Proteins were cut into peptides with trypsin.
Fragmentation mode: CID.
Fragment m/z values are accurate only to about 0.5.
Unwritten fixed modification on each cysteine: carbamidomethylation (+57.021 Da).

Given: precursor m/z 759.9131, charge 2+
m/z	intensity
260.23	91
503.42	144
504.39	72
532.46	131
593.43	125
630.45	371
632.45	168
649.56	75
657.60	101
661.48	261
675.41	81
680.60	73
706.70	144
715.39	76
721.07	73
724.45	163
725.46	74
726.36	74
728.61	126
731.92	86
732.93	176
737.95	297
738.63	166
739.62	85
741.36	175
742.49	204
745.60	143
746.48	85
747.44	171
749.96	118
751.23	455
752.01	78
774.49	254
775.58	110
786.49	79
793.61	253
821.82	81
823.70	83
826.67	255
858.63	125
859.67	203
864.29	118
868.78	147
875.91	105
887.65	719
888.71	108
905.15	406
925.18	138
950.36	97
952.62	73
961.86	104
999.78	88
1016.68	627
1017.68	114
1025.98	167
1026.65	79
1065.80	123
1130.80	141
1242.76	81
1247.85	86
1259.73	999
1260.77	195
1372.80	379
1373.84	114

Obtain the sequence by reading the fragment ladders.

With m/z 759.9131 and charge 2+, the precursor has a neutral mass of 1517.812 Da.

y ladder from the C-terminus, baseline water + proton = 19.018:
y2 260.23: +241.21 = a gap that fits K/Q + L/I (order open)
y4 503.42: +243.19 = a gap that fits D + K/Q, or E + N, or G + W, or R + S (order open)
y5 632.45: +129.03 = E
y6 745.60: +113.15 = L/I
y7 858.63: +113.03 = L/I
y 1247.85: +389.22 = a gap, left open
The whole peptide (MH+) lies 270.97 above the last y ion, matching a gap that fits D + R (order open)

From a start of one proton (1.007), the b ions read from the N-terminal end:
b 532.46: +531.45 = a gap, left open
b 661.48: +129.02 = E
b 774.49: +113.01 = L/I
b 887.65: +113.16 = L/I
b 1016.68: +129.03 = E
b 1130.80: +114.12 = N
b 1259.73: +128.93 = E
b 1372.80: +113.07 = L/I
Gap from the last b ion to MH+ - H2O: 128.01 = K/Q

Across the two ladders, b 532.46 to the complement of y 1247.85: 260.48 = a gap that fits E + M, or F + L/I, or L/I + M(+15.99), or P + Y (order open)

Reading, N- to C-terminus: [270.97][260.48]ELLENEL(K/Q) (unresolved stretches are given as masses). L = Leu or Ile.

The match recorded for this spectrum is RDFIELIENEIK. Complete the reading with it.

Gap 270.97 -> RD (271.128)
Gap 260.48 -> FI (260.152)
The peptide's calculated mass is 1517.809 Da.

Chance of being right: 0.99
Annotation:
- 260.23: y2
- 503.42: y4
- 532.46: b4
- 630.45: b10 2+
- 632.45: y5
- 661.48: b5
- 745.60: y6
- 746.48: y6 isotope
- 751.23: parent-H2O 2+
- 774.49: b6
- 775.58: b6 isotope
- 858.63: y7
- 859.67: a7
- 887.65: b7
- 888.71: b7 isotope
- 1016.68: b8
- 1017.68: b8 isotope
- 1130.80: b9
- 1242.76: b10-NH3
- 1247.85: y10
- 1259.73: b10
- 1260.77: b10 isotope
- 1372.80: b11
- 1373.84: b11 isotope